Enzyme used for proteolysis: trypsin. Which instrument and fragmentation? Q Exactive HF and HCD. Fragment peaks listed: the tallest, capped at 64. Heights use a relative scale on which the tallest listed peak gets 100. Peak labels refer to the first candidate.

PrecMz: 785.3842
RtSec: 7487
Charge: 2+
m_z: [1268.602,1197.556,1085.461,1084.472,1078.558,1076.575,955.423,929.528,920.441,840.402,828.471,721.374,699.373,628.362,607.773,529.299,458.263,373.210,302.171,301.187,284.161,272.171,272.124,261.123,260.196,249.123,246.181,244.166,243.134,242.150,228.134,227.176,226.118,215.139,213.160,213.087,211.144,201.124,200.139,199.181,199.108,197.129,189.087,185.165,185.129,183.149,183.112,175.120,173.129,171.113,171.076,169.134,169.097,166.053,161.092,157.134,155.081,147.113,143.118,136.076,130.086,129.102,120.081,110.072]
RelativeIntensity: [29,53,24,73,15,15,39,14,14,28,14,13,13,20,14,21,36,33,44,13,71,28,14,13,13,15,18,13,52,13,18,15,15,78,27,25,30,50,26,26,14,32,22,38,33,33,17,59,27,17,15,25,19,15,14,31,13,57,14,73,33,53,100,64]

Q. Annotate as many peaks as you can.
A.
175.120	y1 +R
840.402	y6
955.423	y7 +D
1084.472	y8 +E
1197.556	y9 +I
1268.602	y10 +A
189.087	b2 +TS
302.171	b3 +L
373.210	b4 +A
171.076	b2-H2O
284.161	b3-H2O
161.092	a2
120.081	immonium F

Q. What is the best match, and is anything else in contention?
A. TSLAIEDNFEQFR 0.99

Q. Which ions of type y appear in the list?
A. y1, y6, y7, y8, y9 and y10.

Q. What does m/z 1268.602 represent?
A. m/z 1268.602 is labelled y10, which refers to the last 10 residues (AIEDNFEQFR), charge 1+.